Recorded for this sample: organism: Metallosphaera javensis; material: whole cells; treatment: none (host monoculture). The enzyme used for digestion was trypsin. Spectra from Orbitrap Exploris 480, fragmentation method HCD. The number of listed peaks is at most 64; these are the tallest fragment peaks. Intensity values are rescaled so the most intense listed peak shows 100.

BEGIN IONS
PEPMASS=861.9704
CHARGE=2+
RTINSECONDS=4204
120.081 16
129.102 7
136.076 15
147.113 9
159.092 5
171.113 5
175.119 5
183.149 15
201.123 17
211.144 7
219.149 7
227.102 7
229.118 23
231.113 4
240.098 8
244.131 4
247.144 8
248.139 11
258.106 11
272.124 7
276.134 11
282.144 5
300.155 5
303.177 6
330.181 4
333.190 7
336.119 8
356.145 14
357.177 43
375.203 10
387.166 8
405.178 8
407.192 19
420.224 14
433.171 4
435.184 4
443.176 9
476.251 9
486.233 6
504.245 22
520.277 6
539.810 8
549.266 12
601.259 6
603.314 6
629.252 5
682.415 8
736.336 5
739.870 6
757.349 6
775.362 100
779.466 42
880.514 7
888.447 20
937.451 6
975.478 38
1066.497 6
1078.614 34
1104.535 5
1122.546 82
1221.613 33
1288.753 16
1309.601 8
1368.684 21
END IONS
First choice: YN(+0.98)GVPIPTTPPPLDLK
Certainty: fairly high
Mods: deamidation on N2; Cleavages seen: 7 of 15; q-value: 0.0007; Stretches of unproven order: Y1-G3, P5-I6, P7-T8, P11-L15
Identified fragments:
y1: 147.113
y6: 682.415
y7: 779.466
y8: 880.514
y10: 1078.614
y10++: 539.810
y12: 1288.753
b3: 336.119
b4: 435.184
y1-H2O: 129.102
a4: 407.192
imm. Y: 136.076